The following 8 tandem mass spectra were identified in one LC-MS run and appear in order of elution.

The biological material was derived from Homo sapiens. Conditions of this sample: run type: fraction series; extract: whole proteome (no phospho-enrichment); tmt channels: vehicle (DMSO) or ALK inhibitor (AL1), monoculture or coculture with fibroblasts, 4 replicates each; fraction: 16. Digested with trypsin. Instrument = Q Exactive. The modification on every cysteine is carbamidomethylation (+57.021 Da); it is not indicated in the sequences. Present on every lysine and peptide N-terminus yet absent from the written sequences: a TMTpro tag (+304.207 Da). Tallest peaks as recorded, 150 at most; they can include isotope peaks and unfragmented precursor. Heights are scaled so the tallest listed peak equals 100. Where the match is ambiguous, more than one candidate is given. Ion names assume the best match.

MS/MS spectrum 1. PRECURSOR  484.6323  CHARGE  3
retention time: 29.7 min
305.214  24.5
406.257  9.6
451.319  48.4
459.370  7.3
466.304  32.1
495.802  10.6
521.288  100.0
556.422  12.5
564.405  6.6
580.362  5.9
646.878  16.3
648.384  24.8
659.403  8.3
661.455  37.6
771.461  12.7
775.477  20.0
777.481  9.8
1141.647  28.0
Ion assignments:
305.214	whole tag
406.257	b1
451.319	y1
466.304	y5++
521.288	b2
564.405	y2
661.455	y3
Candidates:
* TDNRPLK - 90%
* ESGGRPIK - 5%
More than one sequence is compatible with the scan.
Matched intensity: 62%
Species: Homo sapiens
Order not fixed by the main ion series: N3-R4

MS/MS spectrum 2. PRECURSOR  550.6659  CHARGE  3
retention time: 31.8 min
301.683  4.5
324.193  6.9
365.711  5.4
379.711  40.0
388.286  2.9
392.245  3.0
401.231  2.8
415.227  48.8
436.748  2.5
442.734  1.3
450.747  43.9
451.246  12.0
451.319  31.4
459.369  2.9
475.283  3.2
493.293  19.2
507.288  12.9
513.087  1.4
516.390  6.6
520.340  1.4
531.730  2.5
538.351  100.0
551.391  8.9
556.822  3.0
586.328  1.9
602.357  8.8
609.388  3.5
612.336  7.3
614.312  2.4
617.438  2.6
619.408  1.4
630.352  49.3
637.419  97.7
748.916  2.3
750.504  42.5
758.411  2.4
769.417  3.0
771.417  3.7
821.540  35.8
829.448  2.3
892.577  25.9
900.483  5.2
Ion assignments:
379.711	b4++
392.245	b1
415.227	b5++
450.747	b6++
451.246	b6++ iso1
451.319	y1
475.283	b2-H2O
493.293	b2
507.288	b7++
520.340	y2-H2O
538.351	y2
556.822	b8++
602.357	a3
612.336	b3-H2O
619.408	y3-H2O
630.352	b3
637.419	y3
750.504	y4
758.411	b4
821.540	y5
829.448	b5
892.577	y6
900.483	b6
Candidates:
* STHQAAIVSK - 99%
Matched intensity: 90%
Species: Homo sapiens
Order not fixed by the main ion series: none

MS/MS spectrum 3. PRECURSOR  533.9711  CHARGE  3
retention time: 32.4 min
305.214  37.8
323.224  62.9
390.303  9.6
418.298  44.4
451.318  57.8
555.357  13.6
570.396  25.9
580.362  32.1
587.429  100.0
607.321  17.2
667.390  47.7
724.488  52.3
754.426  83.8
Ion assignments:
305.214	whole tag
390.303	a1
418.298	b1
451.318	y1
555.357	b2
580.362	y2
667.390	y3
754.426	y4
Candidates:
* IHGAYSSEK - 99%
Matched intensity: 56%
Species: Homo sapiens
Order not fixed by the main ion series: G3-Y5

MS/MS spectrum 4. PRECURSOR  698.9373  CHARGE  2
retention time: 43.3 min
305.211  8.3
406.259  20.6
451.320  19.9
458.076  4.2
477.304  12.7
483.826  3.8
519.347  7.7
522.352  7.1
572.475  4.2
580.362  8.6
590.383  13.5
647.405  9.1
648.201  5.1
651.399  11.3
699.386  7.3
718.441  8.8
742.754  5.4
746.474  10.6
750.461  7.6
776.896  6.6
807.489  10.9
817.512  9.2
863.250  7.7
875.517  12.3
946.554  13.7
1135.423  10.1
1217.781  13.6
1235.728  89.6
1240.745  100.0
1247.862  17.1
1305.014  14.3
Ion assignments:
406.259	b1
451.320	y1
477.304	b2
580.362	y2
590.383	b3
647.405	b4
718.441	b5
750.461	y4
807.489	y5
817.512	b6
946.554	b7
Candidates:
* TAIGAVEK - 99%
Matched intensity: 28%
Species: Homo sapiens
Order not fixed by the main ion series: none

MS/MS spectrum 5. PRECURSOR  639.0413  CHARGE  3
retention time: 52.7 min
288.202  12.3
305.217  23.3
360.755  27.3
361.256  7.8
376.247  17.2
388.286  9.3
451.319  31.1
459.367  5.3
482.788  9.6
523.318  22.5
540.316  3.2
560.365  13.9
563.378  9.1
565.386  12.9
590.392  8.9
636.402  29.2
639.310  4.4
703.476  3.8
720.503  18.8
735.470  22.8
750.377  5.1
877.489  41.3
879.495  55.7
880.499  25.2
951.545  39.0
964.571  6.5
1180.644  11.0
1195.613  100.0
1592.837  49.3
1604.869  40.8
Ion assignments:
360.755	y3++
361.256	y3++ iso1
376.247	b1
451.319	y1
482.788	y5++
523.318	b2
590.392	y2-NH3
636.402	b3
703.476	y3-NH3
720.503	y3
735.470	b4
951.545	b6
964.571	y5
1180.644	y7
1195.613	b8
Candidates:
* AFIVTDEDIRK - 99%
Matched intensity: 53%
Species: Homo sapiens
Order not fixed by the main ion series: T5-D6, E7-D8, I9-R10

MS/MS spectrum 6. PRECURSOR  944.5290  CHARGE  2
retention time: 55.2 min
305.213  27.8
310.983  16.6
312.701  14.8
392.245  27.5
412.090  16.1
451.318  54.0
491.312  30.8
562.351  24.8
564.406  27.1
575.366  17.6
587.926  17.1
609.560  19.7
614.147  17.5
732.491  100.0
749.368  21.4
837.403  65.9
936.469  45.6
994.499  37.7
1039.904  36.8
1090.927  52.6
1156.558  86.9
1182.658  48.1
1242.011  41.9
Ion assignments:
305.213	whole tag
392.245	b1
451.318	y1
491.312	b2
562.351	b3
564.406	y2
732.491	y4
837.403	b5
936.469	b6
1156.558	b8
Candidates:
* SVACDVGYPALK - 99%
Matched intensity: 58%
Species: Homo sapiens
Order not fixed by the main ion series: C4-D5, G7-Y8, P9-A10

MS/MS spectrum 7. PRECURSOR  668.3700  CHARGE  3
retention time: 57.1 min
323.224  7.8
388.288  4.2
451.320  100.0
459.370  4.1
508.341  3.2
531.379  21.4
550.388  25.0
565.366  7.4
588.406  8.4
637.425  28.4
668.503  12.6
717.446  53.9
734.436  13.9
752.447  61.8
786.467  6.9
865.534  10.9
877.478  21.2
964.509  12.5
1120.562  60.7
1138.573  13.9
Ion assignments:
451.320	y1
531.379	b2
550.388	y2
588.406	b3
637.425	y3
717.446	b4
734.436	y4-H2O
752.447	y4
865.534	y5
877.478	b5
964.509	b6
1120.562	b8-H2O
1138.573	b8
Candidates:
* LLGECSSSIDSVK - 99%
Matched intensity: 90%
Species: Homo sapiens
Order not fixed by the main ion series: L1-L2

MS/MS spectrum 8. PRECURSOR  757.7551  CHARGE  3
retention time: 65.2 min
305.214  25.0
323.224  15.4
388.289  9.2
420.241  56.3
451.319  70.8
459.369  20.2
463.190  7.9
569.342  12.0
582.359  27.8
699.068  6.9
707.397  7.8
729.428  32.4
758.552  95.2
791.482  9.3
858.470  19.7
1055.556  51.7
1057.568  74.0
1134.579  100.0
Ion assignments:
305.214	whole tag
420.241	b1
451.319	y1
569.342	b5++
582.359	y2
707.397	b7++
729.428	y3
858.470	y4
1134.579	y6
Candidates:
* DGKLDFEEFMK - 99%
Matched intensity: 55%
Species: Homo sapiens
Order not fixed by the main ion series: G2-D5, F6-E7